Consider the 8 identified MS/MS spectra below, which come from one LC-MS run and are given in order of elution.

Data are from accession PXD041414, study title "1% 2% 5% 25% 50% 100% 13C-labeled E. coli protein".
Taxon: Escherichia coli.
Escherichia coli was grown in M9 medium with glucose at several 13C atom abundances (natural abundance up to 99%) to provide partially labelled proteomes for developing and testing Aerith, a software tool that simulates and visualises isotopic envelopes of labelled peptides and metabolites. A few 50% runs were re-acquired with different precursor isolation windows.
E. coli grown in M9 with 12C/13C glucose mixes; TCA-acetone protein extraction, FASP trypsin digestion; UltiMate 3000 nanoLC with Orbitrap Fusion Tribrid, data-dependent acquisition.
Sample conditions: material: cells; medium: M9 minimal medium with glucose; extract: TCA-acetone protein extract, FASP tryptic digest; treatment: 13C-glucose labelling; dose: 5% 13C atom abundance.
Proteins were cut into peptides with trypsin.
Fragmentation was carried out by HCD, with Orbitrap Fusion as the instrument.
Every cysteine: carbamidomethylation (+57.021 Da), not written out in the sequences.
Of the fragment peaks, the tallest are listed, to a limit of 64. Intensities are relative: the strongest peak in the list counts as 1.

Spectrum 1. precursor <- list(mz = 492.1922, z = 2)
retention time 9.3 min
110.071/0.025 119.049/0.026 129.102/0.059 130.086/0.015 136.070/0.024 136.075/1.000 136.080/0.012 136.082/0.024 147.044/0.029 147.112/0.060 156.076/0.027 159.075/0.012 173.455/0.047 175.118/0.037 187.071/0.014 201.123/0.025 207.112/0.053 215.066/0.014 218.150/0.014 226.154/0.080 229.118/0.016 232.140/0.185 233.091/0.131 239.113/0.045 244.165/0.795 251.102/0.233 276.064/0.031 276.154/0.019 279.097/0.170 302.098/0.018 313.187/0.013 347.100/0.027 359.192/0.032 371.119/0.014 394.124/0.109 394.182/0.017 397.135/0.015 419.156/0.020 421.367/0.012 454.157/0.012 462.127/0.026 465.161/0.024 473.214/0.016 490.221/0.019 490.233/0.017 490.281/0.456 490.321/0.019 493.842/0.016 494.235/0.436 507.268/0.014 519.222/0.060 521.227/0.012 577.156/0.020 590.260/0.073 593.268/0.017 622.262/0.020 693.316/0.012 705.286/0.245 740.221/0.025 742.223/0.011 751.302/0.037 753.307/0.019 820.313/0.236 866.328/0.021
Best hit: YDDACDPK
P(correct): 99%
Mass error: -0.4 ppm | Backbone bonds with an ion: 7 of 7 | Observed mass: 982.370 Da | Stretches of unproven order: none
Peak labels: 147.112: y1 +K | 244.165: y2 +P | 359.192: y3 +D | 519.222: y4 +C | 590.260: y5 +A | 705.286: y6 +D | 820.313: y7 +D | 279.097: b2 +YD | 394.124: b3 +D | 465.161: b4 +A | 740.221: b6 +CD | 129.102: y1-H2O | 130.086: y1-NH3 | 226.154: y2-H2O | 251.102: a2 | 159.075: DA-CO internal | 187.071: DA internal | 276.064: CD internal | 302.098: DDA internal | 347.100: DAC internal | 462.127: DDAC internal | 136.075: imm(Y)

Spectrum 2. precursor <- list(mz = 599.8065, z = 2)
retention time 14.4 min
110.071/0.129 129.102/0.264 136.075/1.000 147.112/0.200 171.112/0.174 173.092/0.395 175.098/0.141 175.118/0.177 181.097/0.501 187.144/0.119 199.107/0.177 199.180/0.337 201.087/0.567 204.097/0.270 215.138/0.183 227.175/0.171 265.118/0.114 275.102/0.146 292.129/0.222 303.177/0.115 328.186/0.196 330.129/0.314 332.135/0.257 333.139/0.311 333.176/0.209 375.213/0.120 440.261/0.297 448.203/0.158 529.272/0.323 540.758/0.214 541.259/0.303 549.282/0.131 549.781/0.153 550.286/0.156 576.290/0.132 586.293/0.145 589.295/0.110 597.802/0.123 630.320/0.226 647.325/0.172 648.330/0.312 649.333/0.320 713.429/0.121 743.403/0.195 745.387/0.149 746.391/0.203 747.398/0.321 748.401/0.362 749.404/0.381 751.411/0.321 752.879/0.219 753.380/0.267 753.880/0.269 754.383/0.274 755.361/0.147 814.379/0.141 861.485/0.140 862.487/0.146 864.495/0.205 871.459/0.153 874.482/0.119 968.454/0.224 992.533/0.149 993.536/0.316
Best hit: TPEQLTPEQR
P(correct): 90%
Mass error: -0.4 ppm | Backbone bonds with an ion: 8 of 9 | From protein: Cell division protein FtsN (ftsN, P29131) | Observed mass: 1197.598 Da | Stretches of unproven order: P7-E8
Peak labels: 175.118: y1 +R | 303.177: y2 +Q | 529.272: y4 +PE | 630.320: y5 +T | 743.403: y6 +L | 871.459: y7 +Q | 549.282: y9^2+ +PE | 199.107: b2 +TP | 181.097: b2-H2O | 171.112: a2 | 549.781: y9^2+ isotope | 550.286: y9^2+ 2nd isotope

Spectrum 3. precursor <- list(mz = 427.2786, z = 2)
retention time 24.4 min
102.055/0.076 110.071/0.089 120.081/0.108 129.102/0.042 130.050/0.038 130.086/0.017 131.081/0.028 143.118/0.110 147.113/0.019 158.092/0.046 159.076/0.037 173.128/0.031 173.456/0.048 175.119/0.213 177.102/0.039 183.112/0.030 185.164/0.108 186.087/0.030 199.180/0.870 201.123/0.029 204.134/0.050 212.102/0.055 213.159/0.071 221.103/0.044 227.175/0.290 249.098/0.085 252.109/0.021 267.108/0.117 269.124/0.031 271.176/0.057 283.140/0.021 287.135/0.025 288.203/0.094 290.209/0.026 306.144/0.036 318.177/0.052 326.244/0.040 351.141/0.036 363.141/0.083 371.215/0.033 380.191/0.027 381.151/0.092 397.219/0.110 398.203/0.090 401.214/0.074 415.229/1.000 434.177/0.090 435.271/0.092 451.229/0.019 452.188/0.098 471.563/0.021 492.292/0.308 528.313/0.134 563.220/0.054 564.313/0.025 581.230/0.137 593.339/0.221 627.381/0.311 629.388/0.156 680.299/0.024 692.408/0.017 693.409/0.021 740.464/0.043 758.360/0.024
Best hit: IIVIPNGK
P(correct): 99%
Mass error: -0.8 ppm | Backbone bonds with an ion: 7 of 7 | From protein: Small-conductance mechanosensitive channel (mscS, P0C0S2) | Observed mass: 852.543 Da | Stretches of unproven order: none
Peak labels: 147.113: y1 +K | 204.134: y2 +G | 318.177: y3 +N | 415.229: y4 +P | 528.313: y5 +I | 627.381: y6 +V | 740.464: y7 +I | 227.175: b2 +II | 326.244: b3 +V | 129.102: y1-H2O | 130.086: y1-NH3 | 397.219: y4-H2O | 398.203: y4-NH3 | 199.180: a2 | 185.164: IV-CO internal | 212.102: PN internal | 213.159: IV internal | 269.124: PNG internal

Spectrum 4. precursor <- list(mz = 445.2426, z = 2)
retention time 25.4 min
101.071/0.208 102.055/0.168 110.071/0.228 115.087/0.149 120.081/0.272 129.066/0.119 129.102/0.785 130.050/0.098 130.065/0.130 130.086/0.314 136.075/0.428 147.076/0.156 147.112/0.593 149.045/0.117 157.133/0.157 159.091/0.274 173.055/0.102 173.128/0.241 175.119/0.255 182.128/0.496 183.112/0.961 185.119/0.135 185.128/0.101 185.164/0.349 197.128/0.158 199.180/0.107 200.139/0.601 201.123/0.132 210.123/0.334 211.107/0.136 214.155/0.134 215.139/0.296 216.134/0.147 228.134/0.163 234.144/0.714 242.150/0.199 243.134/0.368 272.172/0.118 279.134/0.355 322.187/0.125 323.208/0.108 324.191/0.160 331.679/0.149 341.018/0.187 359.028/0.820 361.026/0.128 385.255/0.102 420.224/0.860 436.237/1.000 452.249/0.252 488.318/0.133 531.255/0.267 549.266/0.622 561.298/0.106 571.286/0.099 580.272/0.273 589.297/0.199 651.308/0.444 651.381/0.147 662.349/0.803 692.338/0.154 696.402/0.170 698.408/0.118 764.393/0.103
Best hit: QVLEWSK
P(correct): 99%
Mass error: +0.1 ppm | Backbone bonds with an ion: 5 of 6 | From protein: Homoserine O-succinyltransferase (metAS, Q8X610) | Observed mass: 888.471 Da | Stretches of unproven order: Q1-V2
Peak labels: 147.112: y1 +K | 234.144: y2 +S | 420.224: y3 +W | 549.266: y4 +E | 662.349: y5 +L | 331.679: y5^2+ | 228.134: b2 +QV | 129.102: y1-H2O | 130.086: y1-NH3 | 216.134: y2-H2O | 531.255: y4-H2O | 210.123: b2-H2O | 211.107: b2-NH3 | 323.208: b3-H2O | 324.191: b3-NH3 | 452.249: b4-H2O | 101.071: a1 | 200.139: a2 | 436.237: prec-H2O^2+ | 215.139: LE-CO internal | 243.134: LE internal | 102.055: imm(E) | 159.091: imm(W)

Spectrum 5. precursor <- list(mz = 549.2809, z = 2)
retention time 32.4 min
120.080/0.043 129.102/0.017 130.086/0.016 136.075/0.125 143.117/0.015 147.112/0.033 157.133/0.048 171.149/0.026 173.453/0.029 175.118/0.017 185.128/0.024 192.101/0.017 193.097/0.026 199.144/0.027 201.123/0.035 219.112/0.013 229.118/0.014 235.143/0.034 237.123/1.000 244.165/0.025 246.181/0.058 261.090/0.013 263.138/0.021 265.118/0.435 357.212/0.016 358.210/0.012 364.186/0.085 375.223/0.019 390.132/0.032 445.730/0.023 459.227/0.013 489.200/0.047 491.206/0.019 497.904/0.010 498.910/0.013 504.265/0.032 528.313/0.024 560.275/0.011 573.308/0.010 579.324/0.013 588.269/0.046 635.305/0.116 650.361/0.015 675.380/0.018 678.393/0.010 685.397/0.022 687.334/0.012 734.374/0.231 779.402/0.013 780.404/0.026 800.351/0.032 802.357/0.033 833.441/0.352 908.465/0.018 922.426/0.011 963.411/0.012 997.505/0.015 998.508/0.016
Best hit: TYVVMEEVK
P(correct): 99%
Mass error: -0.2 ppm | Backbone bonds with an ion: 7 of 8 | From protein: Leucine-responsive regulatory protein (lrp, P0ACJ2) | Observed mass: 1096.547 Da | Stretches of unproven order: T1-Y2
Peak labels: 147.112: y1 +K | 246.181: y2 +V | 375.223: y3 +E | 504.265: y4 +E | 635.305: y5 +M | 734.374: y6 +V | 833.441: y7 +V | 265.118: b2 +TY | 364.186: b3 +V | 129.102: y1-H2O | 130.086: y1-NH3 | 357.212: y3-H2O | 237.123: a2 | 171.149: VV-CO internal | 199.144: VV internal | 201.123: EV-CO internal | 229.118: EV internal | 235.143: YV-CO internal | 261.090: ME internal | 263.138: YV internal | 390.132: MEE internal | 459.227: VVME internal | 489.200: VMEE internal | 136.075: imm(Y)

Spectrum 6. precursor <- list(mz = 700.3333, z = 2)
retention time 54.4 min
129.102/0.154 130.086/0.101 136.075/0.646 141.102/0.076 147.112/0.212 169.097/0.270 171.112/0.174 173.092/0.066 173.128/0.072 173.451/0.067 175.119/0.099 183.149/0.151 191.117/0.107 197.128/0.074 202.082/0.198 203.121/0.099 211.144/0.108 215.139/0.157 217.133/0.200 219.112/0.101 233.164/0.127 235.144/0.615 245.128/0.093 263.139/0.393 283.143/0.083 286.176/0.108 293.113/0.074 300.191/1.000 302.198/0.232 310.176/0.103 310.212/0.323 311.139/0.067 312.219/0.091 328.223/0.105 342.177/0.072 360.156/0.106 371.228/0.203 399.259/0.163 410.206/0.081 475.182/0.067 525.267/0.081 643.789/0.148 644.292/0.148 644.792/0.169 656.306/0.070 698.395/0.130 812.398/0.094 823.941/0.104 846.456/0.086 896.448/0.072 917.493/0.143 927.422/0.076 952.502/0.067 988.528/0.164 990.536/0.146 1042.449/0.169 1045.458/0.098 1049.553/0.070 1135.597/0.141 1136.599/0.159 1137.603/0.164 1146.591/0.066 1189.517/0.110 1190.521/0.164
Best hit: LPFDDGVMSQYK
P(correct): 99%
Mass error: +2.2 ppm | Backbone bonds with an ion: 9 of 11 | From protein: Uncharacterized protein YfdI (yfdI, P76507) | Observed mass: 1398.652 Da | Stretches of unproven order: G6-V7, S9-Q10
Peak labels: 147.112: y1 +K | 310.176: y2 +Y | 525.267: y4 +SQ | 656.306: y5 +M | 812.398: y7 +GV | 927.422: y8 +D | 1042.449: y9 +D | 1189.517: y10 +F | 643.789: y11^2+ +P | 211.144: b2 +LP | 129.102: y1-H2O | 130.086: y1-NH3 | 183.149: a2 | 360.156: PFD internal | 475.182: PFDD internal | 136.075: imm(Y) | 644.292: y11^2+ isotope | 644.792: y11^2+ 2nd isotope
Probable co-eluting peptide: VYFAADEQTLLK, 2+, precursor 699.37. Ions: 263.139: b2 | 410.206: b3 | 846.456: y7 | 917.493: y8 | 988.528: y9 | 1135.597: y10

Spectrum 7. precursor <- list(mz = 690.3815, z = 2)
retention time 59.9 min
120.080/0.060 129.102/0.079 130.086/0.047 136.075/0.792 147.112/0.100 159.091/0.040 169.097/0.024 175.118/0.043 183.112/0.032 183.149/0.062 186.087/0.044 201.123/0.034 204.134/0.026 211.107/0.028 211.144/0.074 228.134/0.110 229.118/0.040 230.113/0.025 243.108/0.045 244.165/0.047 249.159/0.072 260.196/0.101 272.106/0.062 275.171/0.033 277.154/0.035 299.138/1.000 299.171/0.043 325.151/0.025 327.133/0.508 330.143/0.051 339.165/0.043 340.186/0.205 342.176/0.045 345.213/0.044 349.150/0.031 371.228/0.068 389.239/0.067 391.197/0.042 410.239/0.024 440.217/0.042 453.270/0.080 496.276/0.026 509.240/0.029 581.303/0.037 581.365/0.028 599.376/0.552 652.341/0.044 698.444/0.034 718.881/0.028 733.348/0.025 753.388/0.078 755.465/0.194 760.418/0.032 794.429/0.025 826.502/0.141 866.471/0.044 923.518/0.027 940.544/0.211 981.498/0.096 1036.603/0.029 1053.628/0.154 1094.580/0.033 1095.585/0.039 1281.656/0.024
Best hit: YYLNAGVPIEIK
P(correct): 99%
Mass error: -0.9 ppm | Backbone bonds with an ion: 9 of 11 | From protein: Universal stress protein E (uspE, P0AAC2) | Observed mass: 1378.748 Da | Stretches of unproven order: P8-I9
Peak labels: 147.112: y1 +K | 260.196: y2 +I | 389.239: y3 +E | 599.376: y5 +PI | 698.444: y6 +V | 755.465: y7 +G | 826.502: y8 +A | 940.544: y9 +N | 1053.628: y10 +L | 327.133: b2 +YY | 440.217: b3 +L | 129.102: y1-H2O | 130.086: y1-NH3 | 371.228: y3-H2O | 581.365: y5-H2O | 923.518: y9-NH3 | 1036.603: y10-NH3 | 299.138: a2 | 183.149: PI-CO internal | 186.087: NA internal | 211.144: PI internal | 228.134: LN internal | 243.108: NAG internal | 249.159: YL-CO internal | 277.154: YL internal | 299.171: LNA internal | 340.186: PIE internal | 342.176: NAGV internal | 391.197: YLN internal | 453.270: PIEI internal | 136.075: imm(Y)

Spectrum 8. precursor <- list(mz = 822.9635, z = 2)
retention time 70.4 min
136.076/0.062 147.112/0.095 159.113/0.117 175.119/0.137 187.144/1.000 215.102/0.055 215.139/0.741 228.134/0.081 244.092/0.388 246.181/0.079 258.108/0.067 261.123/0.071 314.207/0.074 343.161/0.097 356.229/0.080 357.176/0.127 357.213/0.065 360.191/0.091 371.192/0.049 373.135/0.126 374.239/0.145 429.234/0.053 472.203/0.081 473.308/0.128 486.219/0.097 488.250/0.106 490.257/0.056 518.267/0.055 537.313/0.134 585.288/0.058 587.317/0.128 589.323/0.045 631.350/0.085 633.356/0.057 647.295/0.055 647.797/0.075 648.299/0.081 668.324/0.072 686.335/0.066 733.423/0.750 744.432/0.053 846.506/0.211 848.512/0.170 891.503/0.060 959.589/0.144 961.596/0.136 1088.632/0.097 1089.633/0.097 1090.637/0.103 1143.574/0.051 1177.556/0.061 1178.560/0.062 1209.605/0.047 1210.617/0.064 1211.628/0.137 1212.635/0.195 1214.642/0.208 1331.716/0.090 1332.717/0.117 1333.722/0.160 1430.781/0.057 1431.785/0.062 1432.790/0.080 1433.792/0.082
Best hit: TIVDQELLPYVQVK
P(correct): 99%
Mass error: -0.6 ppm | Backbone bonds with an ion: 11 of 13 | From protein: Intermembrane phospholipid transport system binding protein MlaC (mlaC, P0ADV7) | Observed mass: 1643.912 Da | Stretches of unproven order: T1-I2, P9-Y10
Peak labels: 147.112: y1 +K | 246.181: y2 +V | 374.239: y3 +Q | 473.308: y4 +V | 733.423: y6 +PY | 846.506: y7 +L | 959.589: y8 +L | 1088.632: y9 +E | 1331.716: y11 +DQ | 1430.781: y12 +V | 215.139: b2 +TI | 314.207: b3 +V | 429.234: b4 +D | 686.335: b6 +QE | 356.229: y3-H2O | 357.213: y3-NH3 | 668.324: b6-H2O | 187.144: a2 | 215.102: VD internal | 228.134: VQ internal | 244.092: DQ internal | 258.108: QE internal | 261.123: PY internal | 343.161: VDQ internal | 360.191: PYV internal | 371.192: QEL internal | 373.135: DQE internal | 472.203: VDQE internal | 486.219: DQEL internal | 488.250: PYVQ internal | 587.317: PYVQV internal | 136.076: imm(Y) | 1089.633: y9 isotope | 1090.637: y9 2nd isotope | 1332.717: y11 isotope | 1333.722: y11 2nd isotope | 1431.785: y12 isotope | 1432.790: y12 2nd isotope | 1433.792: y12 3rd isotope